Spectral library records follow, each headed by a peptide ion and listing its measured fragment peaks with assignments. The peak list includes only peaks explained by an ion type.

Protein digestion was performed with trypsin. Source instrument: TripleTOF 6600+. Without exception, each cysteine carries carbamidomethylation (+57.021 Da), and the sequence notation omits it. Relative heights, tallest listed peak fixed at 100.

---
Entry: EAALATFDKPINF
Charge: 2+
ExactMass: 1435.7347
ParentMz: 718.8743
mz: [157.132,166.084,183.075,185.128,201.088,244.126,254.113,263.102,272.124,280.128,327.201,357.214,367.198,385.210,438.230,454.269,456.240,490.261,539.280,557.293,618.354,686.353,710.375,715.370,733.387,880.456,947.476,981.506,1034.525,1052.540,1139.624,1157.626,1165.626,1236.665,1436.750]
rel: [5,15,8,10,29,7,9,8,85,21,7,21,26,33,16,7,22,26,8,9,15,9,11,10,30,55,9,100,14,95,10,15,23,17,14]
ann: ["int AL-CO","y1","b2-H2O","int AL","b2","a3","b3-H2O","y2-NH3","b3","y2","int AALA","a4","y6 2+","b4","b5-H2O","int DKPI","b5","y4","b6-H2O","b6","y5","b7-H2O","p-NH3 2+","y6-H2O","y6","y7","b9","y8","y9-H2O","y9","b11-H2O","b11","y10","y11","p"]
Posterior probability: 99%

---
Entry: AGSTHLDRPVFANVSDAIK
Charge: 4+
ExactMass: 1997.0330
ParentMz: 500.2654
mz: [120.081,129.066,130.085,147.113,260.198,274.103,326.147,331.234,383.167,387.187,426.209,446.259,454.204,515.284,533.294,632.362,674.842,729.381,733.386,746.403,800.412,817.446,838.413,841.449,935.490,1006.542,1034.537,1153.616,1181.607,1234.637,1252.646,1338.697,1366.687,1431.754,1544.841,1667.811,1681.900,1782.956,1869.988,1909.980,1927.007]
rel: [10,8,7,17,8,8,3,16,3,3,3,45,4,3,100,24,4,4,8,15,7,3,5,4,5,3,3,7,43,5,57,9,99,5,9,7,5,3,15,16,58]
ann: ["imm. F","b2","y1-NH3","y1","y2","int SDA","int STH","y3","int GSTH","int SDAI","a5","y4","b5","y5-H2O","y5","y6","b13-H2O 2+","y7-NH3","b14 2+","y7","y8-NH3","y8","b8","y15 2+","y17 2+","a10","b10","a11","b11","b12-H2O","b12","a13","b13","y13","y14","b16","y15","y16","y17","y18-NH3","y18"]
Posterior probability: 99%

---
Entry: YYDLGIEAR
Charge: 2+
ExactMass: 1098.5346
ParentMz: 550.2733
mz: [136.076,175.118,229.118,246.159,299.138,327.135,357.194,375.198,442.160,488.287,541.271,545.305,555.243,612.266,658.389,725.347,773.417,936.479,1099.538]
rel: [35,2,4,5,54,19,2,9,38,5,6,45,5,3,23,2,100,23,12]
ann: ["imm. Y","y1","int DL","y2","a2","b2","y3-H2O","y3","b3","y4","p-H2O 2+","y5","b4","b5","y6","b6","y7","y8","p"]
Posterior probability: 99%